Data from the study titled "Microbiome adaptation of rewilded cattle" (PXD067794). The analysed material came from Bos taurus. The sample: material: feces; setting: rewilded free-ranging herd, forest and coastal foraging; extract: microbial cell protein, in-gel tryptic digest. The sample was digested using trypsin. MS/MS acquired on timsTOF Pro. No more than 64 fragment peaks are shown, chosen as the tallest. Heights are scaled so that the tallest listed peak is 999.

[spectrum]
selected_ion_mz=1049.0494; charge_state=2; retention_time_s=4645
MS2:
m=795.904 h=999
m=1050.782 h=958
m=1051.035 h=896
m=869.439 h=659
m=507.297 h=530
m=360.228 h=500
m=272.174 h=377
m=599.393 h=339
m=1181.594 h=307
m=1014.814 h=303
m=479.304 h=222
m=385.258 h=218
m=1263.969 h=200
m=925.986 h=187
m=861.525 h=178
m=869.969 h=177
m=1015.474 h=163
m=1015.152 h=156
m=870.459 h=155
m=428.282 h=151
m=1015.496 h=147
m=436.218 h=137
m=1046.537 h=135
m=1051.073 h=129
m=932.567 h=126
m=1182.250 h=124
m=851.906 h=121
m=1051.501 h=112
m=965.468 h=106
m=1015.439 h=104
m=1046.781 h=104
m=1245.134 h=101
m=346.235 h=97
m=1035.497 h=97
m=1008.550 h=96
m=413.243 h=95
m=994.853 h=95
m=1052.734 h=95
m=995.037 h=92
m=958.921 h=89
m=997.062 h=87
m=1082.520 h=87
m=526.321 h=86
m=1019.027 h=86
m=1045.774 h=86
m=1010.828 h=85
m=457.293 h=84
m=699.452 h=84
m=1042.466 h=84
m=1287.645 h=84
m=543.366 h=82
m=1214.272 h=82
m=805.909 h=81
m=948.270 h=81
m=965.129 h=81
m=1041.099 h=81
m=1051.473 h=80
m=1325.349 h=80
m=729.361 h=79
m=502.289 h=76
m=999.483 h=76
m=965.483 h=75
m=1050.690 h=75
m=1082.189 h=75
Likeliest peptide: VFIFPEQ[Deamidated]SDTAYVTLIPR, probability 0.80
Peaks accounted for: y14++ 795.904, y15++ 869.439, b4+ 507.297, b3+ 360.228, y2+ 272.174, y5+ 599.393, a4+ 479.304, y3+ 385.258, y16++ 925.986, y7+ 861.525, y8+ 932.567